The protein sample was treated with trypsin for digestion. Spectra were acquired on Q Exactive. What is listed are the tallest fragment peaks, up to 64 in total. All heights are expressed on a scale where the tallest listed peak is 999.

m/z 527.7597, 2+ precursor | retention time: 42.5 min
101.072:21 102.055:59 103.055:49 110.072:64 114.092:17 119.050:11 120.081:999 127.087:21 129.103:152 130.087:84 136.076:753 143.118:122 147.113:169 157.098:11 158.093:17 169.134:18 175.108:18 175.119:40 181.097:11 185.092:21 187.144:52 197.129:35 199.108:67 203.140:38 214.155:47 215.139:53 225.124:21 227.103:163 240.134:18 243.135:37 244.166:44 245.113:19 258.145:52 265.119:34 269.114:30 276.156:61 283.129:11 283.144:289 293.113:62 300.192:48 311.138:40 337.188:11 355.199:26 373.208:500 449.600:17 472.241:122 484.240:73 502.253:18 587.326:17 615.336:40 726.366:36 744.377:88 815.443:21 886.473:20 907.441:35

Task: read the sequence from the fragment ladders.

For precursor m/z 527.7597 and charge 2+: neutral mass 1053.505 Da.

We read the y series from the C-terminus, starting from water plus a proton (19.018):
y1 147.113: +128.095 = K
y2 276.156: +129.043 = E
y3 373.208: +97.052 = P
y4 502.253: +129.045 = E
y5 615.336: +113.083 = L/I
y6 744.377: +129.041 = E
y7 907.441: +163.064 = Y
Spacing between the final y ion and MH+: 147.07 = F

The matched sequence, FYELEPEK, has a theoretical mass of 1053.502 Da. The masses do not tell L from I, so that choice is not read from the ladders.

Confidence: 99%
Ions assigned:
m/z 102.055: E immonium
m/z 120.081: F immonium
m/z 129.103: y1-H2O
m/z 130.087: y1-NH3
m/z 136.076: Y immonium
m/z 147.113: y1
m/z 199.108: internal-EP-CO
m/z 215.139: internal-EL-CO
m/z 225.124: internal-EL-H2O
m/z 227.103: internal-EP
m/z 243.135: internal-EL
m/z 258.145: y2-H2O
m/z 265.119: internal-YE-CO
m/z 276.156: y2
m/z 283.144: a2
m/z 293.113: internal-YE
m/z 311.138: b2
m/z 355.199: y3-H2O
m/z 373.208: y3
m/z 484.240: y4-H2O
m/z 502.253: y4
m/z 615.336: y5
m/z 726.366: y6-H2O
m/z 744.377: y6
m/z 907.441: y7